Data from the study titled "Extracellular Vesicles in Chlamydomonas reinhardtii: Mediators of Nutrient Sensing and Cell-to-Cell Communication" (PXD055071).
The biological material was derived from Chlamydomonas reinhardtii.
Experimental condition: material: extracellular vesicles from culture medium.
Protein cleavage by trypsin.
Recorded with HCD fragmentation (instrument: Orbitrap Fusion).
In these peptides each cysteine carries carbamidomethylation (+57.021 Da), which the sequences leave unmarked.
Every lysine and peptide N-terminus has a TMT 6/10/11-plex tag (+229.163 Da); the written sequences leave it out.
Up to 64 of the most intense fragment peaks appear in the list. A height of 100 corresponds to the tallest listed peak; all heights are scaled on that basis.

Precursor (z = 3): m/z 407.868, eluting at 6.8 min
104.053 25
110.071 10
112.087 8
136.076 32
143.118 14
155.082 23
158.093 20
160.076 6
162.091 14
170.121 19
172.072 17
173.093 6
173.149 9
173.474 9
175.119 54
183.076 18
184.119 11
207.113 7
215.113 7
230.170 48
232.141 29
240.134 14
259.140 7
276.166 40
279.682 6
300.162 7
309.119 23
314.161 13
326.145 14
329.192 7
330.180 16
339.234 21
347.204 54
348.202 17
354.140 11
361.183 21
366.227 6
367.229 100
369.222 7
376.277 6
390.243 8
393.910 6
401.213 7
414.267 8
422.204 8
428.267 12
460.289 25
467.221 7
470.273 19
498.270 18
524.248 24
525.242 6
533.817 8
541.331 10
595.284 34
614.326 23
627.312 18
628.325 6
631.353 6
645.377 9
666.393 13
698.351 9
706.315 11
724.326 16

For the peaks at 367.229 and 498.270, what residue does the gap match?
Observed 131.041, residue mass 131.040, matched to methionine (M).

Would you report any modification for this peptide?
None.

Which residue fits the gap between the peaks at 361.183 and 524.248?
The spacing of 163.065 matches tyrosine (Y), whose residue mass is 163.063.

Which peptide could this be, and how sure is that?
HMEAYEGR
Confidence: 0.99
Other candidates: n/a

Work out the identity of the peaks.
- b1, 367.229
- y1, 175.119
- intact tag, 230.170
- y5, 595.284
- Imm-Y, 136.076
- y2, 232.141
- Imm-M, 104.053
- y4, 524.248
- y3, 361.183
- a1, 339.234
- y1-NH3, 158.093
- a2, 470.273
- b3, 627.312
- b2, 498.270
- y6, 724.326
- b3++, 314.161
- y6-H2O, 706.315
- b1++, 184.119
- Imm-H, 110.071
- b4, 698.351
- Imm-R-NH3, 112.087
- b5-H2O++, 422.204
- y2-NH3, 215.113

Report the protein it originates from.
C-type lectin domain-containing protein (CHLRE_01g002861v5, A0A2K3E4Z2), residues 1727 to 1734.

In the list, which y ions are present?
y1, y2, y3, y4, y5 and y6.

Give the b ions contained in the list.
b1, b2, b3 and b4.

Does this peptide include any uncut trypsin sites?
No missed cleavages.